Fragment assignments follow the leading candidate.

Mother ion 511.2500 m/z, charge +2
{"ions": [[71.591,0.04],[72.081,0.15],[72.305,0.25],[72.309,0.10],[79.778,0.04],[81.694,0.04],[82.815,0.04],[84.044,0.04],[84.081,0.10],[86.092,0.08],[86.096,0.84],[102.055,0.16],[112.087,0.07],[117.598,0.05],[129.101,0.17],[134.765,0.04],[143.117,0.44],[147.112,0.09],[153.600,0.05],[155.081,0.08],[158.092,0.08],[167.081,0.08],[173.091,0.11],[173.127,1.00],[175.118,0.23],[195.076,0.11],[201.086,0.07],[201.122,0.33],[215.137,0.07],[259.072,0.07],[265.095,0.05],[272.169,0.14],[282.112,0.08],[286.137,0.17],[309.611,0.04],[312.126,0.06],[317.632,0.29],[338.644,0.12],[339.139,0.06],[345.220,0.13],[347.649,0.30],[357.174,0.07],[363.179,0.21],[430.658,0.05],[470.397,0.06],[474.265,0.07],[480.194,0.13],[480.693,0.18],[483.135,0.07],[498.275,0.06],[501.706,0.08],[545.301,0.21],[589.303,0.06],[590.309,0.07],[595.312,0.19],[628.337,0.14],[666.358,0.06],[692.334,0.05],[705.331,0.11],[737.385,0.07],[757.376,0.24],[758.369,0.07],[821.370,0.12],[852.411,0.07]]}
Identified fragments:
- immonium E-H2O, 84.044
- immonium L/I, 86.096
- immonium E, 102.055
- immonium R-NH3, 112.087
- y1-NH3, 158.092
- a2, 173.127
- y1, 175.118
- b2, 201.122
- y3, 345.220
- y4, 474.265
- y5, 545.301
- y6-CH4SO, 628.337
- y6, 692.334
- y7-CH4SO, 757.376
- y7, 821.370
Candidate sequences:
  SIEM[Oxidation]AEGLR (0.99)
Elemental formula: C41H72N12O16S
Monoisotopic mass: 1020.4910 Da
Mass error: -5.4 ppm
Matched intensity: 42%
Backbone bonds with an ion: 6 of 8
From protein: Uncharacterized protein (NITMOv2_3620, A0A0K2GHC3)
Position in protein: 70-78
Organism: Nitrospira moscoviensis

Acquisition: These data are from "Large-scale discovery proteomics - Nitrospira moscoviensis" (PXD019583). The sample originates from Nitrospira moscoviensis. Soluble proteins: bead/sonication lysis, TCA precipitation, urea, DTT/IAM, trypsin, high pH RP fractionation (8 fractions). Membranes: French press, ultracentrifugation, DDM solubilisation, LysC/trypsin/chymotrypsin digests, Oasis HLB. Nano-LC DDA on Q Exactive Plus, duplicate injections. Conditions of this sample: run type: fraction series; strain: M-1; genome: NZ_CP011801.1; material: cells; medium: NOB mineral salts medium with nitrite; setting: membrane bioreactor, steady state; extract: soluble protein fraction, high pH reversed-phase fractionated; fraction: high pH fraction 1. Protease used: trypsin.